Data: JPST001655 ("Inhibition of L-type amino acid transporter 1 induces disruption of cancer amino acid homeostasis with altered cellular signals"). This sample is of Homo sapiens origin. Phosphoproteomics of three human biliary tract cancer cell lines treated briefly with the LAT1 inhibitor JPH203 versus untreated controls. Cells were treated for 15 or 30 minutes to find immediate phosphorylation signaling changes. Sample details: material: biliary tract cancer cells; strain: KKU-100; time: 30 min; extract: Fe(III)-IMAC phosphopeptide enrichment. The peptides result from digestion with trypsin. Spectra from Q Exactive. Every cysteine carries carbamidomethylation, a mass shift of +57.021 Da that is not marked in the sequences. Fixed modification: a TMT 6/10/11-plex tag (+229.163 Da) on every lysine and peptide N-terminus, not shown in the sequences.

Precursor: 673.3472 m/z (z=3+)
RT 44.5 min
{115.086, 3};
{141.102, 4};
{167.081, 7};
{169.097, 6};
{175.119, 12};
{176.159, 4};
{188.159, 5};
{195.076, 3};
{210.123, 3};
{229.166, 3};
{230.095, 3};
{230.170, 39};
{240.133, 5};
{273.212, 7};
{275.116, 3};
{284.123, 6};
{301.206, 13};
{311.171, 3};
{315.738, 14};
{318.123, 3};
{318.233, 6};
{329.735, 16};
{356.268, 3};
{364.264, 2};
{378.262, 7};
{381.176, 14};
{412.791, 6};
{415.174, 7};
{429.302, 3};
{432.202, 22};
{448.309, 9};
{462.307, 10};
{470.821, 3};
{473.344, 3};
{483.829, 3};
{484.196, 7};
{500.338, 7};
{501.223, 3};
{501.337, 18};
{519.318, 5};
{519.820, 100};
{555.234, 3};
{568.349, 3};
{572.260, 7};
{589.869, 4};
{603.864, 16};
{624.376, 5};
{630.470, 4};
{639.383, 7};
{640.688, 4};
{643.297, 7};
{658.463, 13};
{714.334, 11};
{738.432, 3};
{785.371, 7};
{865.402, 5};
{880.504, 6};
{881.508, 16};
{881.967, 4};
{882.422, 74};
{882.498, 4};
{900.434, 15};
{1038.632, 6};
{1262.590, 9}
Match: AKPPADPAAAAS[Phospho]PCR
Match confidence: firm
Could also be: n/a
PTMs: phosphorylation on S12 | Chemical formula: C78[13C]8H143N22[15N]2O27PS | Protein: Egl nine homolog 1 (EGLN1, Q9GZT9) | Location: 114-128 | Organism: Homo sapiens | Measured neutral mass: 2017.020 Da | Order not shown by the fragments: P4-A5, A10-S12, P13-C14
Peak identities:
{115.086, 3} = unassigned;
{141.102, 4} = internal-PA-CO;
{167.081, 7} = unassigned;
{169.097, 6} = internal-PA;
{175.119, 12} = y1;
{176.159, 4} = unassigned;
{188.159, 5} = unassigned;
{195.076, 3} = unassigned;
{210.123, 3} = unassigned;
{229.166, 3} = unassigned;
{230.095, 3} = unassigned;
{230.170, 39} = cleaved tag;
{240.133, 5} = internal-PAA;
{273.212, 7} = a1;
{275.116, 3} = unassigned;
{284.123, 6} = internal-PAD;
{301.206, 13} = b1;
{311.171, 3} = internal-PAAA;
{315.738, 14} = unassigned;
{318.123, 3} = y2-NH3;
{318.233, 6} = unassigned;
{329.735, 16} = b2++;
{356.268, 3} = unassigned;
{364.264, 2} = unassigned;
{378.262, 7} = b3++;
{381.176, 14} = internal-PPAD;
{412.791, 6} = unassigned;
{415.174, 7} = y3-NH3;
{429.302, 3} = unassigned;
{432.202, 22} = y3;
{448.309, 9} = unassigned;
{462.307, 10} = b5++;
{470.821, 3} = unassigned;
{473.344, 3} = unassigned;
{483.829, 3} = unassigned;
{484.196, 7} = unassigned;
{500.338, 7} = unassigned;
{501.223, 3} = y4-H3PO4;
{501.337, 18} = unassigned;
{519.318, 5} = unassigned;
{519.820, 100} = b6++;
{555.234, 3} = unassigned;
{568.349, 3} = b7++;
{572.260, 7} = y5-H3PO4;
{589.869, 4} = unassigned;
{603.864, 16} = b8++;
{624.376, 5} = unassigned;
{630.470, 4} = a2;
{639.383, 7} = b9++;
{640.688, 4} = precursor-H3PO4+++;
{643.297, 7} = y6-H3PO4;
{658.463, 13} = b2;
{714.334, 11} = y7-H3PO4;
{738.432, 3} = unassigned;
{785.371, 7} = y8-H3PO4;
{865.402, 5} = unassigned;
{880.504, 6} = unassigned;
{881.508, 16} = unassigned;
{881.967, 4} = unassigned;
{882.422, 74} = y9-H3PO4;
{882.498, 4} = unassigned;
{900.434, 15} = unassigned;
{1038.632, 6} = b6;
{1262.590, 9} = y13-H3PO4